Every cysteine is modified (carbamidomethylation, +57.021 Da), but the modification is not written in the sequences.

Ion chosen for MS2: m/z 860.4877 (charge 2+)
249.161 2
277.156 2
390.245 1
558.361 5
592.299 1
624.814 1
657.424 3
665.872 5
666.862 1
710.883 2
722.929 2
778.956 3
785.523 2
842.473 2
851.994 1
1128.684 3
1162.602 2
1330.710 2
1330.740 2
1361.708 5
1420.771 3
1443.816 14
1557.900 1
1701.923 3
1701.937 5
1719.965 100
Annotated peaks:
1719.965  precursor
1443.816  y13
558.361  y5
1361.708  b12
665.872  y12(2+)
1128.684  y10
778.956  y14(2+)
657.424  y6
277.156  b2
785.523  y7
1330.740  y12
249.161  a2
1162.602  b10
592.299  b5
390.245  b3
Putative IDs:
- YILSDNTQKVAQIVK (almost certain)
Mods: none | Error: +2.4 ppm | Explained intensity: 87% | Cleavages seen: 8 of 14 | Precursor neutral mass: 1718.961 Da | Residues the ladder does not order: S4-D5, N6-Q8, A11-Q12, I13-K15

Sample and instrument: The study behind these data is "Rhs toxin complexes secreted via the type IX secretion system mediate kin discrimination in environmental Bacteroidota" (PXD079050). The sample was prepared from Chryseobacterium nematophagum. Experimental condition: material: culture supernatant (secreted proteins); genotype: wild type; time: overnight culture; extract: TCA precipitation. Enzyme used for proteolysis: trypsin. MS instrument: timsTOF HT.